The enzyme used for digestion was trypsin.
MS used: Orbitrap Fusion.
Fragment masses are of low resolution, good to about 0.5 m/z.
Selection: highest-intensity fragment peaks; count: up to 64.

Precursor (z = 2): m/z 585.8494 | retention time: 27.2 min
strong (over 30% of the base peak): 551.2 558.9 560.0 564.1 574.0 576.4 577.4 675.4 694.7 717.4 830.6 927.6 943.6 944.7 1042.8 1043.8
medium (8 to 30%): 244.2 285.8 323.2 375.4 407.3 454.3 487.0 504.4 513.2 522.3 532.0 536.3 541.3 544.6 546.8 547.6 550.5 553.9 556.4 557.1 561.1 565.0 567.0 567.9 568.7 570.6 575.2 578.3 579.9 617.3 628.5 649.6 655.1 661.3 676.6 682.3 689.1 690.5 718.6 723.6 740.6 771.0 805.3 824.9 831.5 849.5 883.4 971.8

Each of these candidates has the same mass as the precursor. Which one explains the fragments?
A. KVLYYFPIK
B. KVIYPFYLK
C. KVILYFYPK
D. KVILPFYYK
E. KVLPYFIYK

Which one? C, KVILYFYPK. Matched fragment ions of the b and y series: 7 for A, 8 for B, 12 for C, 8 for D and 7 for E.

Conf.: 0.99
Ion assignments: y2 = 244.2 | b3-H2O = 323.2 | y3 = 407.3 | b4 = 454.3 | y5 = 717.4 | y5 M+1 = 718.6 | y6 = 830.6 | y6 M+1 = 831.5 | b7 = 927.6 | y7 = 943.6 | y7 M+1 = 944.7 | y8 = 1042.8 | y8 M+1 = 1043.8